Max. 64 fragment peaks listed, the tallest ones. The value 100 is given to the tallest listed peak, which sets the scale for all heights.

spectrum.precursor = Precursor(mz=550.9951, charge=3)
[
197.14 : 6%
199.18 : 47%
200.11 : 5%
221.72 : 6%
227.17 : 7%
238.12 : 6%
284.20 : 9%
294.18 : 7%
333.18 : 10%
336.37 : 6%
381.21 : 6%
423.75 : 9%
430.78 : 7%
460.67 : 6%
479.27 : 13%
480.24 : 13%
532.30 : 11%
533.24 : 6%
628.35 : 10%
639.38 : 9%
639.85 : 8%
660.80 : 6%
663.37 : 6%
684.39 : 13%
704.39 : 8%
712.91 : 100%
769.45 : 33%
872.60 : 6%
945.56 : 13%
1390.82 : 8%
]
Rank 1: LLGITRPHLAVFGEK (prob. 0.90)
Error: +1.1 ppm | Explained intensity: 60% | Species: Chlorobaculum tepidum
Fragment annotation:
[
197.14 : 6% ?
199.18 : 47% a2
200.11 : 5% ?
221.72 : 6% ?
227.17 : 7% b2
238.12 : 6% ?
284.20 : 9% b3
294.18 : 7% ?
333.18 : 10% y3
336.37 : 6% ?
381.21 : 6% ?
423.75 : 9% ?
430.78 : 7% ?
460.67 : 6% ?
479.27 : 13% ?
480.24 : 13% y4
532.30 : 11% ?
533.24 : 6% ?
628.35 : 10% ?
639.38 : 9% ?
639.85 : 8% ?
660.80 : 6% ?
663.37 : 6% ?
684.39 : 13% y12^2
704.39 : 8% y13-NH3^2
712.91 : 100% y13^2
769.45 : 33% y14^2
872.60 : 6% ?
945.56 : 13% ?
1390.82 : 8% ?
]

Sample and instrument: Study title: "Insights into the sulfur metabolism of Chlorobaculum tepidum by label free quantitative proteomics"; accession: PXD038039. The origin of the sample is Chlorobaculum tepidum TLS. Lysis in S-TRAP buffer, TCEP/IAA, S-TRAP digestion, C18 desalting; nanoLC (C18, 45 min gradient for globules, 180 min for cells) on Orbitrap Fusion Lumos, DDA, HCD. Conditions of this sample: material: whole cell lysate; time: 40 hours post incubation. enzyme=trypsin. The technique used to fragment the peptides was HCD.